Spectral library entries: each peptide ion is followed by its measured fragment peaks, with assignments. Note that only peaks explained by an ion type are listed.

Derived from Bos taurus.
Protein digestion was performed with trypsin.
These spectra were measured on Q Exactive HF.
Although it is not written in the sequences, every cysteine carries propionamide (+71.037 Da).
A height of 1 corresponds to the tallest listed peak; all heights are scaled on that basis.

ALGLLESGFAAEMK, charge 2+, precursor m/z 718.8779
104.0527 = 0.156 <immonium M>
120.0806 = 0.728 <immonium F>
129.1021 = 0.277 <y(1)-H2O>
130.0863 = 0.189 <y(1)-NH3>
147.1131 = 0.271 <y(1)>
157.1328 = 0.631 <a(2)>
185.1284 = 0.385 <b(2)>
215.1395 = 0.138 <internal-LE-CO>
242.1490 = 1.000 <b(3)>
243.1335 = 0.153 <internal-LE>
278.1554 = 0.168 <y(2)>
284.1975 = 0.200 <internal-LGL>
327.2398 = 0.377 <a(4)>
355.2300 = 0.369 <b(4)>
478.2309 = 0.152 <y(4)>
549.2693 = 0.139 <y(5)>
753.3524 = 0.177 <y(7)>
840.3865 = 0.529 <y(8)>
969.4235 = 0.588 <y(9)>
1082.5197 = 0.601 <y(10)>
1252.6116 = 0.232 <y(12)>
Assignment confidence: 99%

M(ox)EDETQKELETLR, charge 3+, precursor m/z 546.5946
175.1195 = 0.767 <y(1)>
213.0864 = 0.406 <b(2)-CH4SO>
249.0897 = 0.230 <a(2)>
328.1131 = 0.351 <b(3)-CH4SO>
389.2486 = 0.431 <y(3)>
444.7614 = 0.178 <y(7)^2>
500.2813 = 0.327 <y(4)-H2O>
518.2926 = 0.743 <y(4)>
525.2622 = 1.000 <precursor-CH4SO^3>
559.3124 = 0.197 <y(9)^2>
614.8243 = 0.244 <y(10)-H2O^2>
623.8307 = 0.302 <y(10)^2>
631.3777 = 0.831 <y(5)>
681.3498 = 0.558 <y(11)^2>
736.8627 = 0.366 <y(12)-H2O^2>
745.8690 = 0.300 <y(12)^2>
760.4199 = 0.772 <y(6)>
888.5126 = 0.419 <y(7)>
Assignment confidence: 99%

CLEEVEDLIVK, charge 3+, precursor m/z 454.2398
102.0551 = 0.991 <immonium E>
129.1027 = 0.634 <y(1)-H2O>
130.0864 = 0.398 <y(1)-NH3>
147.1130 = 0.822 <y(1)>
246.1815 = 1.000 <y(2)>
260.1443 = 0.450 <a(2)>
288.1387 = 0.528 <b(2)>
342.2005 = 0.295 <internal-DLI>
359.2646 = 0.411 <y(3)>
417.1791 = 0.854 <b(3)>
546.2231 = 0.924 <b(4)>
587.3730 = 0.440 <y(5)>
698.4038 = 0.266 <y(6)-H2O>
716.4164 = 0.874 <y(6)>
Assignment confidence: 99%